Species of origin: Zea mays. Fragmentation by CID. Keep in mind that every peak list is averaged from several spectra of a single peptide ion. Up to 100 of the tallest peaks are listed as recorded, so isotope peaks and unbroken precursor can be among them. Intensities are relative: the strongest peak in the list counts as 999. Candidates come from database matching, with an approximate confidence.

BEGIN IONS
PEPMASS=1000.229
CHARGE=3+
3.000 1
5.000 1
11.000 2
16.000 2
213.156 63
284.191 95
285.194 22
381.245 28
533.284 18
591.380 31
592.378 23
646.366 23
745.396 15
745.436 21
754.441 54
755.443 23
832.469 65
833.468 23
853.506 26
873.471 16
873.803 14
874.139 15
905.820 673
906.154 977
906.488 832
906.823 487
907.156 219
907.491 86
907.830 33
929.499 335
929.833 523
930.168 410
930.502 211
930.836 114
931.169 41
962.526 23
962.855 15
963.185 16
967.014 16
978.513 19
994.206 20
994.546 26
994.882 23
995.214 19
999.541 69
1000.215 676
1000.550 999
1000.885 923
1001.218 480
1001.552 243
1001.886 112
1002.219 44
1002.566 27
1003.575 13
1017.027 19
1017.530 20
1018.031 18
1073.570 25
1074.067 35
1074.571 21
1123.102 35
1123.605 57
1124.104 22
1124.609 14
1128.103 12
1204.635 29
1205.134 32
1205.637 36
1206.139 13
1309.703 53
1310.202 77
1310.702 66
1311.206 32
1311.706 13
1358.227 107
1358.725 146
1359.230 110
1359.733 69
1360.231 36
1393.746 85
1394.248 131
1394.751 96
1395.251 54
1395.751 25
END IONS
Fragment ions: 533.284 y5, 646.366 y6 +L, 745.436 y7 +V, 832.469 y8 +S, 1017.027 y19^2, 1073.570 y20^2 +L, 1123.102 y21^2 +V, 1204.635 y22^2 +Y, 1309.703 y24^2 +PL, 1358.227 y25^2 +P, 905.820 y25^3, 1393.746 y26^2 +A, 929.499 y26^3, 962.526 y27^3 +V, 213.156 b2 +LV, 284.191 b3 +A, 381.245 b4 +P, 591.380 b6 +PL, 754.441 b7 +Y, 853.506 b8 +V, 994.206 precursor-18^3, 1000.215 precursor^3, 285.194 b3 M+1, 592.378 b6 M+1, 755.443 b7 M+1, 833.468 y8 M+1, 906.154 y25^3 M+1, 906.488 y25^3 M+2, 906.823 y25^3 M+3, 929.833 y26^3 M+1, 930.168 y26^3 M+2, 930.502 y26^3 M+3, 962.855 y27^3 M+1, 963.185 y27^3 M+2, 994.546 precursor-18^3 M+1, 994.882 precursor-18^3 M+2, 995.214 precursor-18^3 M+3, 1000.550 precursor^3 M+1, 1000.885 precursor^3 M+2, 1001.218 precursor^3 M+3, 1017.530 y19^2 M+1, 1018.031 y19^2 M+2, 1074.067 y20^2 M+1, 1074.571 y20^2 M+2, 1123.605 y21^2 M+1, 1124.104 y21^2 M+2, 1124.609 y21^2 M+3, 1205.134 y22^2 M+1, 1205.637 y22^2 M+2, 1206.139 y22^2 M+3, 1310.202 y24^2 M+1, 1310.702 y24^2 M+2, 1311.206 y24^2 M+3, 1358.725 y25^2 M+1, 1359.230 y25^2 M+2, 1359.733 y25^2 M+3, 1394.248 y26^2 M+1, 1394.751 y26^2 M+2, 1395.251 y26^2 M+3
Call: LVAPPLYVLTTQTLDKDQGISVLTDAVK 0.90
Monoisotopic mass: 2997.6638 Da; Explained intensity: 89%; Backbone bonds with an ion: 12 of 27; Order not shown by the fragments: P5-L6, T10-I20, T24-K28